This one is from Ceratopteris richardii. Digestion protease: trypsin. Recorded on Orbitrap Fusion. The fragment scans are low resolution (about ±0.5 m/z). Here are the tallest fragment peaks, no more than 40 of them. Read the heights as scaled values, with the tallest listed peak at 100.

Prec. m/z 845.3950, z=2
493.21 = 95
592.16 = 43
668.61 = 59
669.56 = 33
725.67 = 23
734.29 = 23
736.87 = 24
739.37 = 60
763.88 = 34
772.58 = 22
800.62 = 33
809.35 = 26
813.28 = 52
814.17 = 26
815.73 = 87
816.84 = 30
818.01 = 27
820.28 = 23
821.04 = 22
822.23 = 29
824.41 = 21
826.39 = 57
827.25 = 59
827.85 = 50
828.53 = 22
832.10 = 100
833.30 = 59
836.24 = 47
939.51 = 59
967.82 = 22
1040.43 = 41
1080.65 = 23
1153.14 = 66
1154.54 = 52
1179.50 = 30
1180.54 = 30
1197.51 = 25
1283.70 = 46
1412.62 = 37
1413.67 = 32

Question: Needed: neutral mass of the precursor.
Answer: First m/z − 1.00728, then × 2: 1688.775 Da.

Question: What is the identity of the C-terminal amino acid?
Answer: K, lysine.

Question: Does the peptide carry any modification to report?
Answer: Modifications to report: none.

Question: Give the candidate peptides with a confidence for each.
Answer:
1. YNEENTVTFVTMNK | very high

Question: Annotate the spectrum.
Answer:
  493.21 y4
  739.37 y6
  939.51 y8
  1154.54 y10
  836.24 precursor-H2O(2+)
  1283.70 y11
  592.16 y5
  1040.43 y9
  1412.62 y12
  763.88 y13(2+)
  1413.67 y12 isotope
  1180.54 b10-NH3
  1179.50 b10-H2O
  1197.51 b10
  734.29 b6-NH3

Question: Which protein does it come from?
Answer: Elongation factor 1-gamma (KP509_09G069500, A0A8T2U3M3), residues 326 to 339.

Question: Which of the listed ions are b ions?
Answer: b10.

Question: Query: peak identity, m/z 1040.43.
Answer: Ion: y9. m/z: 1040.43. Corresponds to the last 9 residues (TVTFVTMNK), charge 1+.

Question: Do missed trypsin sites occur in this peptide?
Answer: No site was missed.